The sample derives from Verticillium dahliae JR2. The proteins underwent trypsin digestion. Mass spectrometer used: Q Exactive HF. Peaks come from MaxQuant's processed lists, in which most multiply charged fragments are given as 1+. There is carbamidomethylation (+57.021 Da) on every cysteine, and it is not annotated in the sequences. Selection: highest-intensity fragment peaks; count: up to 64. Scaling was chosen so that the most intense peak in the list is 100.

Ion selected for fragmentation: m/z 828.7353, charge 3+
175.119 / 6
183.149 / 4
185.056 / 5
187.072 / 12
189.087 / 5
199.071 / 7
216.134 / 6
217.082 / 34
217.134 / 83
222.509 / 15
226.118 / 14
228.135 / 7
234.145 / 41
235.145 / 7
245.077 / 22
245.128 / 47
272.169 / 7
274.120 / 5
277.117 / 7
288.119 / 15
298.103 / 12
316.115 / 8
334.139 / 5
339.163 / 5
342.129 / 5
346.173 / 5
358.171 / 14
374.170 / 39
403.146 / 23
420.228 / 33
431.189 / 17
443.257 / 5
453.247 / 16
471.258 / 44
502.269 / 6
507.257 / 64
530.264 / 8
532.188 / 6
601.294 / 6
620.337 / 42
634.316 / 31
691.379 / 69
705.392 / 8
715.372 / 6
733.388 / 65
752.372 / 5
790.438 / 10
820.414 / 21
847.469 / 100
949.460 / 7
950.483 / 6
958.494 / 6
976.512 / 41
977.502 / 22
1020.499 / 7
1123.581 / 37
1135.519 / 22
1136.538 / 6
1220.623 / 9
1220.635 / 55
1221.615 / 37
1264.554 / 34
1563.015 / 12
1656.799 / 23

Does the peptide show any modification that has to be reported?
No reportable modification.

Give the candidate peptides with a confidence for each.
GGDKIYVSEADEPFEGVALSWSK (99%)

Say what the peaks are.
187.072 -> internal AD; 189.087 -> internal SE-CO; 199.071 -> internal SE-H2O; 216.134 -> y2-H2O; 217.082 -> internal SE; 228.135 -> internal GVA; 234.145 -> y2; 245.077 -> internal DE; 245.128 -> y4-H2O++; 274.120 -> internal SW; 277.117 -> internal FE; 288.119 -> internal SEA; 298.103 -> internal EAD-H2O; 316.115 -> internal EAD; 334.139 -> internal FEG; 342.129 -> internal DEP; 358.171 -> b4; 374.170 -> internal EPF; 403.146 -> internal SEAD; 420.228 -> y3; 431.189 -> internal PFEG; 453.247 -> b5-H2O; 471.258 -> b5; 507.257 -> y4; 530.264 -> internal PFEGV; 601.294 -> internal PFEGVA; 620.337 -> y5; 634.316 -> b6; 691.379 -> y6; 705.392 -> a7; 715.372 -> b7-H2O; 733.388 -> b7; 790.438 -> y7; 820.414 -> b8; 847.469 -> y8; 949.460 -> b9; 958.494 -> y9-H2O; 976.512 -> y9; 1020.499 -> b10; 1123.581 -> y10; 1135.519 -> b11; 1220.635 -> y11; 1264.554 -> b12

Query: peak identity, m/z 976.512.
m/z 976.512 is y9: the last 9 residues (EGVALSWSK), charge 1+.

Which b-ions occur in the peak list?
b4, b5, b6, b7, b8, b9, b10, b11 and b12.

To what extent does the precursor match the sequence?
That is an error of -0.6 ppm, since the calculated m/z is 828.7358.